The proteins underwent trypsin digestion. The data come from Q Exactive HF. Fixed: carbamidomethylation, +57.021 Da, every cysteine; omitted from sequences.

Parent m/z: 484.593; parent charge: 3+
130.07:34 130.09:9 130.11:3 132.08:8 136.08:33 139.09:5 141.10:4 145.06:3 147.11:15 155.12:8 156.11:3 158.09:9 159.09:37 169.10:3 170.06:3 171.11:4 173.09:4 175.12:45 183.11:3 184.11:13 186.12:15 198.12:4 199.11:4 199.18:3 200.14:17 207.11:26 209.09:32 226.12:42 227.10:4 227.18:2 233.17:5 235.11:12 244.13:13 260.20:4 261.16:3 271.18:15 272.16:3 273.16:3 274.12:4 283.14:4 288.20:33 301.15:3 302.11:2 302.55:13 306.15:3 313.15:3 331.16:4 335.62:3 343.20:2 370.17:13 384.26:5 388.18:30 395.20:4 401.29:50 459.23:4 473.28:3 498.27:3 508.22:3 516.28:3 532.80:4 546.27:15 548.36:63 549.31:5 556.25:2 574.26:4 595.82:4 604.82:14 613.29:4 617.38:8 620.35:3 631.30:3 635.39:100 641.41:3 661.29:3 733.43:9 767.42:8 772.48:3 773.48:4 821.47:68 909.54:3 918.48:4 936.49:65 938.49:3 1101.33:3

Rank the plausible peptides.
DKSGKDWSFILR
Confidence: 99%

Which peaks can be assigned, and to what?
m/z 635.39: y5
m/z 821.47: y6
m/z 936.49: y7
m/z 548.36: y4
m/z 401.29: y3
m/z 175.12: y1
m/z 226.12: b2-H2O
m/z 159.09: imm W
m/z 288.20: y2
m/z 388.18: b4
m/z 207.11: internal-SF-CO
m/z 271.18: y2-NH3
m/z 186.12: internal-GK
m/z 604.82: y10^2
m/z 370.17: b4-H2O
m/z 244.13: b2
m/z 235.11: internal-SF
m/z 158.09: y1-NH3
m/z 617.38: y5-H2O
m/z 384.26: y3-NH3
m/z 233.17: internal-FI-CO
m/z 595.82: y10-H2O^2
m/z 918.48: y7-H2O
m/z 613.29: b6-H2O
m/z 532.80: y8^2
m/z 274.12: internal-WS
m/z 331.16: b3
m/z 227.10: b2-NH3
m/z 313.15: b3-H2O
m/z 145.06: internal-SG
m/z 273.16: internal-KSG
m/z 261.16: internal-FI
m/z 301.15: internal-GKD
m/z 631.30: b6
m/z 498.27: b5-H2O
m/z 199.18: internal-IL-CO
m/z 516.28: b5
m/z 227.18: internal-IL
m/z 302.11: internal-DW

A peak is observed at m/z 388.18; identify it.
m/z 388.18 is due to b4, that is, the first 4 residues (DKSG), charge 1+.

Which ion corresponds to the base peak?
You are looking at y5 at m/z 635.39, which corresponds to the last 5 residues (SFILR), charge 1+.